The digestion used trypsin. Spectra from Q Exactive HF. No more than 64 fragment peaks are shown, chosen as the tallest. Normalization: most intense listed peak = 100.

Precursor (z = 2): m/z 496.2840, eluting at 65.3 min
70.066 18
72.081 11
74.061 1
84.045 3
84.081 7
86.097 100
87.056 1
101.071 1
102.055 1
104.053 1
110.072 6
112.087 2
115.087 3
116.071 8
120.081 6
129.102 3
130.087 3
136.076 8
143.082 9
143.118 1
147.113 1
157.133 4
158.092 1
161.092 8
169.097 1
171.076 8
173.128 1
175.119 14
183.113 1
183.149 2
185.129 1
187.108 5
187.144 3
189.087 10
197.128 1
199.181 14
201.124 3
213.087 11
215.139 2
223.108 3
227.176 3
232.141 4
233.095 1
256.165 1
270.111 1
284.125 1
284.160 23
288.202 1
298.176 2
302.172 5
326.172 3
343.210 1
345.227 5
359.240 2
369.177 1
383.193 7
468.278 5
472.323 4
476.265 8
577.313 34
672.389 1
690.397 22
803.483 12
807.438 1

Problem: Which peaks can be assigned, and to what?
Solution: 175.119 y1 | 232.141 y2 | 345.227 y3 | 476.265 y4 | 577.313 y5 | 690.397 y6 | 803.483 y7 | 189.087 b2 | 302.172 b3 | 158.092 y1-NH3 | 672.389 y6-H2O | 171.076 b2-H2O | 284.160 b3-H2O | 161.092 a2 | 187.144 int. TL-CO | 197.128 int. TL-H2O | 199.181 int. LL-CO | 215.139 int. TL | 227.176 int. LL | 233.095 int. TM | 74.061 imm T | 86.097 imm L/I | 104.053 imm M | 112.087 imm R-NH3

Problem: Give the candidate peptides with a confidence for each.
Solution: STLLTMIGR, confident, 99%

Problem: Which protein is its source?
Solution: ATP-binding cassette domain-containing protein (NMQ05_03535, A0ACD4B8B4, Microbacterium maritypicum), residues 41 to 49.

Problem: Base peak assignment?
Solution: What appears at m/z 86.097 is imm L/I, namely the immonium ion of leucine or isoleucine.

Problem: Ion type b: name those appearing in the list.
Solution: b2 and b3.